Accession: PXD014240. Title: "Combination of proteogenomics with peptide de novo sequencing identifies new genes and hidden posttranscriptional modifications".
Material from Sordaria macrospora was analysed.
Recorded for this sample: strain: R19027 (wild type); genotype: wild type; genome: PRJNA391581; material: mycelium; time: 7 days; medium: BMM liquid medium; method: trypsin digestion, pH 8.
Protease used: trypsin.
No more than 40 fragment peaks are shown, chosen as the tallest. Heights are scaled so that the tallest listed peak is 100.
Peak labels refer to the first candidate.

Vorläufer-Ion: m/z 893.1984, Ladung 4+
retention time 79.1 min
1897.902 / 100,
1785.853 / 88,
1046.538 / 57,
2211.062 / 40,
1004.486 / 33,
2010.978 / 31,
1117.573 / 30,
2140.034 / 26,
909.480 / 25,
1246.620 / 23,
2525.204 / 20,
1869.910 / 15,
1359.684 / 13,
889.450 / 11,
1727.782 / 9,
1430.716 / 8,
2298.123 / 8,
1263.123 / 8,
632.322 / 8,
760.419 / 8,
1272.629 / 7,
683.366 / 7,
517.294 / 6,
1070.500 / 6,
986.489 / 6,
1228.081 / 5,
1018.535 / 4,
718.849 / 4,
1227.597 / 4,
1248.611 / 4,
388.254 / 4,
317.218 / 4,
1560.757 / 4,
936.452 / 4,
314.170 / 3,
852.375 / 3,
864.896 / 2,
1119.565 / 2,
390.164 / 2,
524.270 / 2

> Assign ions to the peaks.
y3: 317.218
y4: 388.254
y5: 517.294
y6: 632.322
y7: 760.419
y8: 889.450
y9: 1004.486
y10: 1117.573
y11: 1246.620
y12: 1359.684
y13: 1430.716
y20: 2298.123
b8: 909.480
b9: 1046.538
b11: 1272.629
b14: 1727.782
b16: 1897.902
b17: 2010.978
b18: 2140.034
b18++: 1070.500
b19: 2211.062
y9-H2O: 986.489
a9: 1018.535
a16: 1869.910
internal-IEA: 314.170
internal-PEY: 390.164

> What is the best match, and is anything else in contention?
ALLDRNPEHPEYYEGLIEALEIDEKDEAGLK, confident, 99%

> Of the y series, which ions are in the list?
y3, y4, y5, y6, y7, y8, y9, y10, y11, y12, y13 and y20.

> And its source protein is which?
NMDA receptor-regulated protein 1 (SMACR_03026, A0A8S8ZTY5), residues 246 to 276.

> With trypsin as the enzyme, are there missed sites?
2 in total, after R5 and K25.